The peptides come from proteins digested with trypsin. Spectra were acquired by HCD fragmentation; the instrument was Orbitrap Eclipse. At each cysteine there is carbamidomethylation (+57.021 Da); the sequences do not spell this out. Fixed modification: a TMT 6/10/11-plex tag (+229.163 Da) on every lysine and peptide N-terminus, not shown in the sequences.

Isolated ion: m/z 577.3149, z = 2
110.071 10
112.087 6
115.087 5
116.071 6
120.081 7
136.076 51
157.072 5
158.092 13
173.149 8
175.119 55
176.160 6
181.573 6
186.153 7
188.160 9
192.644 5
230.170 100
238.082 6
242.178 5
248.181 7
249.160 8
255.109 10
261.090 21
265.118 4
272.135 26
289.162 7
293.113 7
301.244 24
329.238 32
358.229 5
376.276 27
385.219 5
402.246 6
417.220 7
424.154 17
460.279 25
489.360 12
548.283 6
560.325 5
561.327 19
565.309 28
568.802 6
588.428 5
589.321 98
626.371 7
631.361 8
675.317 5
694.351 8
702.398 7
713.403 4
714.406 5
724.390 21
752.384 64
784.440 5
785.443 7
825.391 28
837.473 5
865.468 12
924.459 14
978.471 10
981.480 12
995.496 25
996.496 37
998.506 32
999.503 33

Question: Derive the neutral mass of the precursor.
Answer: It comes to 1152.615 Da, via (m/z − 1.00728) × 2.

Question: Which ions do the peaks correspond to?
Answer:
m/z 112.087: immonium R-NH3
m/z 136.076: immonium Y
m/z 158.092: y1-NH3
m/z 175.119: y1
m/z 230.170: tag ion
m/z 261.090: int(ME)
m/z 265.118: int(EY-CO)
m/z 272.135: y2-NH3
m/z 289.162: y2
m/z 293.113: int(EY)
m/z 301.244: a1
m/z 329.238: b1
m/z 385.219: y3-NH3
m/z 402.246: y3
m/z 424.154: int(MEY)
m/z 460.279: b2
m/z 548.283: y4-NH3
m/z 561.327: a3
m/z 565.309: y4
m/z 568.802: precursor-NH3++
m/z 589.321: b3
m/z 694.351: y5
m/z 724.390: a4
m/z 752.384: b4
m/z 825.391: y6
m/z 837.473: a5
m/z 865.468: b5

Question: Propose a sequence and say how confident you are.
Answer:
  VMEYINR - 0.99

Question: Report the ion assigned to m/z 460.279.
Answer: For m/z 460.279, the assignment is b2: the first 2 residues (VM), charge 1+.